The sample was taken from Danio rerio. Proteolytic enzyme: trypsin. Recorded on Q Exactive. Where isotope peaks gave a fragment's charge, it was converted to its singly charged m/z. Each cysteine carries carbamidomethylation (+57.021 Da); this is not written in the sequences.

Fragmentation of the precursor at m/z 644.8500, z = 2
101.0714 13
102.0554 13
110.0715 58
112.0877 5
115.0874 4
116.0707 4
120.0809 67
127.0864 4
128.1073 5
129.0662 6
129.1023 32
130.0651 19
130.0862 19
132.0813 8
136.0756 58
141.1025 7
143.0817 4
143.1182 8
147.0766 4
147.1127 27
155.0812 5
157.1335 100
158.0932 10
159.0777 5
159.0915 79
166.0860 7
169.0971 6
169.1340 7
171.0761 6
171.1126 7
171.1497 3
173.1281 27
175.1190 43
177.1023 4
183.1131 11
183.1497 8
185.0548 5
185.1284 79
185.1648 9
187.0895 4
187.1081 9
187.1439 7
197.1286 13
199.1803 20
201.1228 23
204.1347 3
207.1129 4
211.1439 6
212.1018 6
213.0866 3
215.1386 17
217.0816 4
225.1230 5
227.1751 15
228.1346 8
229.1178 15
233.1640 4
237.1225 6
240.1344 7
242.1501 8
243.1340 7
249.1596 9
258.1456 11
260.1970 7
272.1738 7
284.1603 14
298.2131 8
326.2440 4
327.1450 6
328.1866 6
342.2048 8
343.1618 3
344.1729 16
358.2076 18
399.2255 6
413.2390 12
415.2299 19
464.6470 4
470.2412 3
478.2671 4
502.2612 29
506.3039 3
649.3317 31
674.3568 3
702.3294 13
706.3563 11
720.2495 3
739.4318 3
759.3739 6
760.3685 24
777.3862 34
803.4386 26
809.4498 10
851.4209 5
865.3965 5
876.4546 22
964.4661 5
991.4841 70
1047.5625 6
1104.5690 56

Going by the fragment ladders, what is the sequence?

For the precursor at m/z 644.8500 in charge state 2+, the neutral mass is 1287.685 Da.

y fragments, read from the C-terminus, starting with one water and one proton (19.018):
y1 147.1127: +128.0949 = K
y3 358.2076: +211.0949 = a mass that would fit N + P
y4 415.2299: +57.0223 = G
y5 502.2612: +87.0313 = S
y6 649.3317: +147.0705 = F
y7 777.3862: +128.0545 = Q
y8 876.4546: +99.0684 = V
y9 991.4841: +115.0295 = D
y10 1104.5690: +113.0849 = L/I
What remains between the final y ion and the whole peptide (MH+)? 184.12 = a mass that would fit A + L/I

Start at 1.007 (a proton) and follow the b series from the N-terminus:
b2 185.1284: +184.1211 = a mass that would fit A + L/I
b3 298.2131: +113.0847 = L/I
b4 413.2390: +115.0259 = D

Result: [184.1211]LDVQFSG[211.0949]K, incomplete where a mass is shown. Any L could be I.

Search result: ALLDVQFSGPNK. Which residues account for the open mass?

184.1211: AL, 184.121 by calculation
211.0949: PN, 211.096 by calculation
Its calculated mass is 1287.682 Da, and the precursor gives 1287.685.

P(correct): 99%
Identified fragments: y1 147.1127, y3 358.2076, y4 415.2299, y5 502.2612, y6 649.3317, y7 777.3862, y8 876.4546, y9 991.4841, y10 1104.5690, b2 185.1284, b3 298.2131, b4 413.2390, y1-H2O 129.1023, y1-NH3 130.0862, y7-H2O 759.3739, y7-NH3 760.3685, a2 157.1335, int(GP-CO) 127.0864, int(GP) 155.0812, int(LL-CO) 199.1803, int(LD-CO) 201.1228, int(PN) 212.1018, int(LL) 227.1751, int(VQ) 228.1346, int(LD) 229.1178, int(LDV) 328.1866, int(LLD) 342.2048, int(DVQ) 343.1618, immonium Q 101.0714, immonium F 120.0809